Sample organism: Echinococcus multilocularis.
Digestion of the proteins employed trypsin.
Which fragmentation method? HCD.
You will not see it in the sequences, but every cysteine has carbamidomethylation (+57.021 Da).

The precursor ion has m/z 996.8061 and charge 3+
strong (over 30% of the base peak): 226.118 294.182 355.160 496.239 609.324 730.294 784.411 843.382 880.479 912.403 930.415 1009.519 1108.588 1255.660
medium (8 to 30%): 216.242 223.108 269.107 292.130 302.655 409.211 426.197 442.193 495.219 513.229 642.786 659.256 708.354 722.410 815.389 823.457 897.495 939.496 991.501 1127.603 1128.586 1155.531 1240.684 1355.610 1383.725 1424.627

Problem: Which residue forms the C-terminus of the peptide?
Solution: That is lysine (K).

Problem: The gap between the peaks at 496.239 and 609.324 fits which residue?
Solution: Gap: 113.085 | Match: leucine or isoleucine (L/I) | Residue mass: 113.084

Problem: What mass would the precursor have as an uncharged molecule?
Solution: In daltons, 2987.396, from (m/z − 1.00728) × 3.

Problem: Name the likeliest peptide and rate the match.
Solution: HMGGFEAISPQEASYQFVEGTLLSDFK
Confidence in the match: 99%
Could also be: none found

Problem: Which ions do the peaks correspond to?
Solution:
int PQ	226.118
b2	269.107
int YQ	292.130
y2	294.182
int PQE	355.160
y3	409.211
int PQEA	426.197
int SPQE	442.193
y4	496.239
int PQEAS	513.229
y5	609.324
b12++	642.786
b6	659.256
y6	722.410
b7	730.294
a8	815.389
y7	823.457
b8	843.382
y8	880.479
b9-H2O	912.403
b9	930.415
y9-H2O	991.501
y9	1009.519
y10	1108.588
b11	1155.531
y11	1255.660
b13	1355.610
y12	1383.725
b14-H2O	1424.627

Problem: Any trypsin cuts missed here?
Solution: There are none.

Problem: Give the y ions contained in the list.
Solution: y2, y3, y4, y5, y6, y7, y8, y9, y10, y11 and y12.

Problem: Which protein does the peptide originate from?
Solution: Bravo-like intracellular region (EmuJ_000264700, A0A087W2P1), residues 325 to 351.

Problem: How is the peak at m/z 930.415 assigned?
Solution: The signal at m/z 930.415 corresponds to b9, namely the first 9 residues (HMGGFEAIS), charge 1+.